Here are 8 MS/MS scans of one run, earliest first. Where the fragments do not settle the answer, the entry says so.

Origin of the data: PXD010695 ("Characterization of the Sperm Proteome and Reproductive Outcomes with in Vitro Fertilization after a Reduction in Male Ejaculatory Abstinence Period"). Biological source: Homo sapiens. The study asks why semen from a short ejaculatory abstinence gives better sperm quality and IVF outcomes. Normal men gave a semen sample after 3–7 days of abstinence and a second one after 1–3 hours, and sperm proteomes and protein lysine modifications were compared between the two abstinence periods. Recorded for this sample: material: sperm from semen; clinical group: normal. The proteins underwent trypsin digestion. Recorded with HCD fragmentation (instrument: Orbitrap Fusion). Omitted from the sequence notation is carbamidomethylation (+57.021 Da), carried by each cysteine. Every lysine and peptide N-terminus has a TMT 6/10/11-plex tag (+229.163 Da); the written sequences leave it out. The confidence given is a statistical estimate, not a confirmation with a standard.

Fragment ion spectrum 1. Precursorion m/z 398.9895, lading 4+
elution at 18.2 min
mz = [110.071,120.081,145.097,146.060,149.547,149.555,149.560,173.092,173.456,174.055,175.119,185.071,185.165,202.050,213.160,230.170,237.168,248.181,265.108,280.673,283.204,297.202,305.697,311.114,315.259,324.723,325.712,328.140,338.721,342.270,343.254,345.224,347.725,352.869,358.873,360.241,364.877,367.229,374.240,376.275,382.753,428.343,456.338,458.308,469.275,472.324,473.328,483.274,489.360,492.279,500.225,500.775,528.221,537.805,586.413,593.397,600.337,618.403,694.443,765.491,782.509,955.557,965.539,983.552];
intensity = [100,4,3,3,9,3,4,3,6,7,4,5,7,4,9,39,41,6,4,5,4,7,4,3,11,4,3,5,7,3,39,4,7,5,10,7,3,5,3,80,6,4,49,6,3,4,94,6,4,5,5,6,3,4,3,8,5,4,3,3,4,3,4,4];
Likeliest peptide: ILHTAW(+31.99)HPK
Conf.: strong, 90%
Other candidates: nothing close
Theoretical neutral mass: 1591.9240 Da | Matched intensity: 74% | Source protein: Serine/threonine-protein phosphatase 2A 55 kDa regulatory subunit B alpha isoform (PPP2R2A, P63151) | Residues: 419-427
Assignments: 110.07 = imm(H) | 473.33 = y2 | 376.28 = y1 | 456.34 = b2 | 237.17 = y2^2+ | 343.25 = b1 | 230.17 = tag ion | 315.26 = a1 | 593.40 = b3 | 347.73 = b4^2+ | 338.72 = b4-H2O^2+ | 297.20 = b3^2+ | 483.27 = b6-H2O^2+ | 500.78 = y6^2+ | 492.28 = b6^2+ | 428.34 = a2 | 983.55 = b6 | 305.70 = y3^2+ | 965.54 = b6-H2O | 374.24 = b5-H2O^2+ | 528.22 = HTAW(+31.99) internal | 694.44 = b4 | 955.56 = a6 | 173.09 = TA internal | 145.10 = TA-CO internal

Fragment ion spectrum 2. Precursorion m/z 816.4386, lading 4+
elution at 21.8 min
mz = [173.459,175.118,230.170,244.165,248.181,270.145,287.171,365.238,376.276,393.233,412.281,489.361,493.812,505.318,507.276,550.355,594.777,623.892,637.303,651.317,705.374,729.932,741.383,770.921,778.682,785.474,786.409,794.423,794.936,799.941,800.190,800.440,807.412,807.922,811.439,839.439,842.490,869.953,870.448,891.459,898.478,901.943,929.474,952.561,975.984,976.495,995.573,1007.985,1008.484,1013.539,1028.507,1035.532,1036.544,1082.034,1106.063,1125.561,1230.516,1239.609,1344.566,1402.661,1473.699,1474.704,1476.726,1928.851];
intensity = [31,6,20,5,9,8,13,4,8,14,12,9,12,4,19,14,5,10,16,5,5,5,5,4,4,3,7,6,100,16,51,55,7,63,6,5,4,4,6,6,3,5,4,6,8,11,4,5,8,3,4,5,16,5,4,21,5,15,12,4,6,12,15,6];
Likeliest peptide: KVHYLFPDGKEM(+15.99)AEEYDEK via the M+2 peak
Conf.: moderate, 65%
Other candidates: nothing close
Assignments: 800.44 = precursor-CH4SO^4+ 2nd isotope | 800.19 = precursor-CH4SO^4+ isotope | 230.17 = tag ion | 799.94 = precursor-CH4SO^4+ | 550.36 = b5^2+ | 412.28 = b3^2+ | 493.81 = b4^2+ | 976.50 = y13-CH4SO^2+ isotope | 623.89 = b6^2+ | 1008.48 = y13^2+ isotope | 975.98 = y13-CH4SO^2+ | 376.28 = y1 | 870.45 = y11-CH4SO^2+ isotope | 811.44 = precursor-H2O^4+ | 1007.99 = y13^2+ | 729.93 = b8^2+ | 901.94 = y11^2+ | 869.95 = y11-CH4SO^2+ | 505.32 = y2

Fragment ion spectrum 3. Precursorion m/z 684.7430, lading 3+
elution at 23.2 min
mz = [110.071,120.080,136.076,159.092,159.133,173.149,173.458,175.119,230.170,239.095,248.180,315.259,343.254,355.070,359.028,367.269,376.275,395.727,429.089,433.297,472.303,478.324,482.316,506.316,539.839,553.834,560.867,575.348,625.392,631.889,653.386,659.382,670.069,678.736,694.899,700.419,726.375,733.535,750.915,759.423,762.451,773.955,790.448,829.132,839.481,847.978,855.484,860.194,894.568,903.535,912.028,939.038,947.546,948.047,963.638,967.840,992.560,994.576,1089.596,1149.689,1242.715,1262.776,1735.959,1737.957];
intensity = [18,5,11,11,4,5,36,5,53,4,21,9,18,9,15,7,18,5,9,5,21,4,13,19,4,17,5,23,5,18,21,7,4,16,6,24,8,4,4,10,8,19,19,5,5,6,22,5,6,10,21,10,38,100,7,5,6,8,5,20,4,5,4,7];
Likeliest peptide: LYFHIGETEKK
Conf.: very strong, 99%
Other candidates: nothing close
Theoretical neutral mass: 2051.2024 Da | Matched intensity: 47% | Source protein: Transmembrane emp24 domain-containing protein 9 (TMED9, Q9BVK6) | Residues: 38-48
Assignments: 230.17 = tag ion | 700.42 = y8^2+ | 575.35 = y6^2+ | 855.48 = y10^2+ | 653.39 = b3 | 1149.69 = y6 | 790.45 = b4 | 506.32 = b2 | 773.96 = y9^2+ | 110.07 = imm(H) | 631.89 = y7^2+ | 343.25 = b1 | 376.28 = y1 | 678.74 = precursor-H2O^3+ | 482.32 = y4^2+ | 136.08 = imm(Y) | 903.54 = b5 | 315.26 = a1 | 762.45 = a4 | 367.27 = y2^2+ | 1089.60 = b7 | 1262.78 = y7 | 395.73 = b4^2+ | 120.08 = imm(F) | 625.39 = a3 | 733.54 = y2 | 478.32 = a2

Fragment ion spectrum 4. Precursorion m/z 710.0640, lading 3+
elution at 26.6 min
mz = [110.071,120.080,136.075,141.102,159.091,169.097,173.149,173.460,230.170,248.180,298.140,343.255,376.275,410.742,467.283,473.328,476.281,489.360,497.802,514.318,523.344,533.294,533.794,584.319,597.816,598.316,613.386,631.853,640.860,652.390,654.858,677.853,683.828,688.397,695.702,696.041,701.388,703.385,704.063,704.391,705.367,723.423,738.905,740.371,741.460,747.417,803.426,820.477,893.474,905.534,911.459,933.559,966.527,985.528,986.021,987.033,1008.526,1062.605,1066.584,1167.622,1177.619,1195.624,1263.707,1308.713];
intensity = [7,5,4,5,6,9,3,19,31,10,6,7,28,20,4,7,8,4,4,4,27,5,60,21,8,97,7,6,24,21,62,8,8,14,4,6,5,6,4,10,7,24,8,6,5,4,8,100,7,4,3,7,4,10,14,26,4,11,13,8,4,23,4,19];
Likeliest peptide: no reliable match

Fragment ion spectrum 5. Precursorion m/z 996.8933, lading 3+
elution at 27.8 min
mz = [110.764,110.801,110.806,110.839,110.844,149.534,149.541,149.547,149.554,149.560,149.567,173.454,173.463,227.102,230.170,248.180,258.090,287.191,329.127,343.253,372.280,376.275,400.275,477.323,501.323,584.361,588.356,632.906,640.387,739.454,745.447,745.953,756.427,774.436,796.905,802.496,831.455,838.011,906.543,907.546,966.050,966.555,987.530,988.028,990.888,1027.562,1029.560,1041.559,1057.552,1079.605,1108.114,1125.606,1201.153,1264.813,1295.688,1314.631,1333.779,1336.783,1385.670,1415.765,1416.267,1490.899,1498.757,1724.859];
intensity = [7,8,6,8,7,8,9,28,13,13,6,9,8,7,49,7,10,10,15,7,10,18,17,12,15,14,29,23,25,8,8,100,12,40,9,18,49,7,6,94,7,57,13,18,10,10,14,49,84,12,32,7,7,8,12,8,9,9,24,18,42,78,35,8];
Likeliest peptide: GITSWGPEPCALPEKPAVYTK
Conf.: very strong, 99%
Other candidates: nothing close
Theoretical neutral mass: 2987.6399 Da | Matched intensity: 77% | Source protein: Kallikrein-2 (KLK2, P20151) | Residues: 225-245
Assignments: 745.95 = y9^2+ | 907.55 = y6 | 1057.55 = b8 | 1490.90 = y9 | 966.56 = y13^2+ | 831.46 = b6 | 230.17 = tag ion | 1041.56 = b15^2+ | 774.44 = b5 | 1498.76 = b12 | 1108.11 = y16^2+ | 588.36 = b4 | 640.39 = y3 | 1385.67 = b11 | 632.91 = y7^2+ | 802.50 = y10^2+ | 376.28 = y1 | 400.28 = b2 | 501.32 = b3 | 329.13 = PCA internal | 1029.56 = a8 | 584.36 = PEK internal | 477.32 = y2 | 1079.61 = y15^2+ | 756.43 = b5-H2O | 990.89 = precursor-H2O^3+ | 258.09 = PC internal | 372.28 = a2 | 287.19 = b1 | 1724.86 = b14 | 739.45 = y4 | 1264.81 = y7 | 1314.63 = b10 | 838.01 = y11^2+ | 227.10 = PE internal | 1201.15 = y17^2+ | 1125.61 = b17^2+

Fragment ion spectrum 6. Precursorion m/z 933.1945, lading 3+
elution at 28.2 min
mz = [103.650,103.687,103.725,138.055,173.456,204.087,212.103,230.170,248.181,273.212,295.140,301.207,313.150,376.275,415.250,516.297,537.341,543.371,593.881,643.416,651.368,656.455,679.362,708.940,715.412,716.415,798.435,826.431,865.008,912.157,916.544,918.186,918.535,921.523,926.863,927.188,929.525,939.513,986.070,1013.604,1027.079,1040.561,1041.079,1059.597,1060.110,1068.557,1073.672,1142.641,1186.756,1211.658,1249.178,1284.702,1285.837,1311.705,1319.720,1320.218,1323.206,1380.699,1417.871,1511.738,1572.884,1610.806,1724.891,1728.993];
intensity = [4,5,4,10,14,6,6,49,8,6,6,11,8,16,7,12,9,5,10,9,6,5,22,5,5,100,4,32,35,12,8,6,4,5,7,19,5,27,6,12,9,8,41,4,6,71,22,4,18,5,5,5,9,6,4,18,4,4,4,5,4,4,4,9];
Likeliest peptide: ANTYFLEPNTMVLKPNEK via the M+1 peak
Conf.: very strong, 99%
Other candidates: nothing close
Theoretical neutral mass: 2795.5500 Da | Matched intensity: 74% | Source protein: Hydrocephalus-inducing protein homolog (HYDIN, Q4G0P3) | Residues: 2874-2891
Assignments: 716.42 = y4 | 1068.56 = b7 | 230.17 = tag ion | 1041.08 = b14^2+ | 865.01 = y11^2+ | 826.43 = b5 | 939.51 = b6 | 1073.67 = y5 | 679.36 = b4 | 927.19 = precursor-NH3^3+ | 1186.76 = y6 | 376.28 = y1 | 516.30 = b3 | 301.21 = b1 | 593.88 = y6^2+ | 537.34 = y5^2+ | 643.42 = y7^2+ | 1728.99 = y11 | 313.15 = PNT internal | 1040.56 = a7 | 415.25 = b2 | 295.14 = PNT-H2O internal | 986.07 = y13^2+ | 651.37 = a4 | 273.21 = a1 | 212.10 = PN internal | 929.53 = y12^2+ | 1511.74 = b11 | 708.94 = y8^2+ | 1380.70 = b10 | 798.44 = a5 | 1059.60 = y14^2+ | 1610.81 = b12

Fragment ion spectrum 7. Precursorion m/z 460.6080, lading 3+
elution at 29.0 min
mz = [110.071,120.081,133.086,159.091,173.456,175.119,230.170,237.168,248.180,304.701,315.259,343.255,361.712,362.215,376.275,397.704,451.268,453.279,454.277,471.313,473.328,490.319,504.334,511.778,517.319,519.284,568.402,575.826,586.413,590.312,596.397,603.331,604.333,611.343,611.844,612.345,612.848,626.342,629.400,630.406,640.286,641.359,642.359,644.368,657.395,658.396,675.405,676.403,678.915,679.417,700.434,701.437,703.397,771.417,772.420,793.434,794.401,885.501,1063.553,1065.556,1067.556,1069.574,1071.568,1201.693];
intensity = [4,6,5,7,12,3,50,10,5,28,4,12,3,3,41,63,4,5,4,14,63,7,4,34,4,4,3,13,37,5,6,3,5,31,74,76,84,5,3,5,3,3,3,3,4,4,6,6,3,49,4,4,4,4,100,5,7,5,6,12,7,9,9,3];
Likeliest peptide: LQWDIPK and a sodium ion in place of a proton (+21.982 Da), position not fixed by the fragments
Conf.: strong, 90%
Other candidates: nothing close
Source protein: Carnitine O-palmitoyltransferase 1, muscle isoform (CPT1B, Q92523) | Residues: 518-524
Assignments: 473.33 = y2 | 230.17 = tag ion | 376.28 = y1 | 586.41 = y3 | 471.31 = b2 | 343.26 = b1 | 237.17 = y2^2+ | 794.40 = b4 | 159.09 = imm(W) | 657.40 = b3 | 315.26 = a1 | 519.28 = y6^2+ | 362.22 = y4^2+ | 568.40 = y3-H2O | 629.40 = a3

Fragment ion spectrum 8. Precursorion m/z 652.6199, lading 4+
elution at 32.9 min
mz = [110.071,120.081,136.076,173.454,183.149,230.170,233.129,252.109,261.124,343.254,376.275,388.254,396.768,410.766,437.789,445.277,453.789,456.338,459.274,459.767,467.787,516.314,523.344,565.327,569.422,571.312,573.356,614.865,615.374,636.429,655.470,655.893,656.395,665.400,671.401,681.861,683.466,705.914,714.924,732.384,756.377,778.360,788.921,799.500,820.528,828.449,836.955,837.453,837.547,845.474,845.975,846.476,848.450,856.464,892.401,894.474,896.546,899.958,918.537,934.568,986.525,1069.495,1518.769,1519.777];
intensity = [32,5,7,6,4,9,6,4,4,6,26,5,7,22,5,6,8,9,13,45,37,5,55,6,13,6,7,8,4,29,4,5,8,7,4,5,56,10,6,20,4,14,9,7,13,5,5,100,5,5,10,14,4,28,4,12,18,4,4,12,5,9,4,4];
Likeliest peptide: LILNHNPLTTVEDPYLFK, carrying a sodium ion in place of a proton (+21.982 Da) at an undetermined site
Conf.: strong, 90%
Other candidates: nothing close
Assignments: 837.45 = y12^2+ | 683.47 = b4 | 523.34 = y2 | 467.79 = b6^2+ | 110.07 = imm(H) | 636.43 = y3 | 856.46 = b13^2+ | 376.28 = y1 | 410.77 = b5^2+ | 732.38 = y10^2+ | 896.55 = y5 | 569.42 = b3 | 820.53 = b5 | 459.27 = b6-NH3^2+ | 894.47 = y13^2+ | 934.57 = b6 | 788.92 = y11^2+ | 456.34 = b2 | 230.17 = tag ion | 614.87 = b9-NH3^2+ | 136.08 = imm(Y) | 233.13 = PY-CO internal | 343.25 = b1 | 714.92 = b11-NH3^2+ | 986.53 = b15^2+ | 681.86 = y9^2+ | 516.31 = b7^2+ | 120.08 = imm(F) | 828.45 = y12-H2O^2+ | 261.12 = PY internal | 252.11 = NH internal | 655.47 = a4